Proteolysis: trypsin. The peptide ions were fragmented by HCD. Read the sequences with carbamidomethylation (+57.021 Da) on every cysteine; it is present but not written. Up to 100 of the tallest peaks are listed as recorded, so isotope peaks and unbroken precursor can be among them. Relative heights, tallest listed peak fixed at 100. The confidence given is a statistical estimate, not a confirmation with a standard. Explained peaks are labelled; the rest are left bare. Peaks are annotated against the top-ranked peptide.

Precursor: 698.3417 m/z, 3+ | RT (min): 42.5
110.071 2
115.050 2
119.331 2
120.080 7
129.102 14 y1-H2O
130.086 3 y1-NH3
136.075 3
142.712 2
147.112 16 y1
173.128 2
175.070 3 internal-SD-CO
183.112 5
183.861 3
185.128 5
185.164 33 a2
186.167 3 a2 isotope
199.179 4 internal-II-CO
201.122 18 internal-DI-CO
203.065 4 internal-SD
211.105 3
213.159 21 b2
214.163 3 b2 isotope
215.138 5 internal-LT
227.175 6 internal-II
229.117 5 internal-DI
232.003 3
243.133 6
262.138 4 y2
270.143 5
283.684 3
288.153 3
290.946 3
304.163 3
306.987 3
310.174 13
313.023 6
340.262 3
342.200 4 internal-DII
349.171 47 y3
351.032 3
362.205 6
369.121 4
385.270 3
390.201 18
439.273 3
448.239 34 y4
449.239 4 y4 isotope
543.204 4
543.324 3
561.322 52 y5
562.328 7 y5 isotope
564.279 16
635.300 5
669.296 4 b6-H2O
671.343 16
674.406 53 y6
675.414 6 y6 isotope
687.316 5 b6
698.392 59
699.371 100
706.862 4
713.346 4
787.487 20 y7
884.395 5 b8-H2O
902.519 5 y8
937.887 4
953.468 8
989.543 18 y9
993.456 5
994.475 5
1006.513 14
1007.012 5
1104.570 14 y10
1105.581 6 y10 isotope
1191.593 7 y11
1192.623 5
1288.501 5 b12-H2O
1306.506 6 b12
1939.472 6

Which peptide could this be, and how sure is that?
VLTEDENTSDSDIILVSDK
Est. probability: 99%
Other candidates: none